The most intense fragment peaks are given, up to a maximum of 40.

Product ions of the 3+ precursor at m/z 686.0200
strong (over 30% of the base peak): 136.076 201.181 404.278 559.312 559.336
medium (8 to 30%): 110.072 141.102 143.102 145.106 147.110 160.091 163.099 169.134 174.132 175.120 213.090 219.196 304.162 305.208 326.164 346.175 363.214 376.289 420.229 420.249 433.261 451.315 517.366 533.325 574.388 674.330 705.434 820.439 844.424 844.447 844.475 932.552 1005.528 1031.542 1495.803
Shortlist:
#1 (+304.21)-VLGMDQTYGLDPVSTR, probability 0.99
Elemental formula: C82[13C]7H146N23[15N]O29S | Cleavages seen: 8 of 15 | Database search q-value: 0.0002 | Measured neutral mass: 2055.038 Da | Residues whose order the peaks leave open: Q6-Y8, G9-D11, P12-T15
Ion assignments:
136.076 → imm Y
175.120 → y_1
346.175 → y_3-NH3
376.289 → a_1
404.278 → b_1
517.366 → b_2
559.312 → y_5
574.388 → b_3
705.434 → b_4
820.439 → b_5
844.447 → y_8
1031.542 → b_7-H2O

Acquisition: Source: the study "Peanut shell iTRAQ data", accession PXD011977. The sample under study is from Arachis hypogaea. The sample: run type: fraction series; material: shell; extract: high-pH reversed-phase peptide fraction; itraq channels: mixed treatment conditions. The proteins underwent trypsin digestion. Acquisition was done on TripleTOF 5600.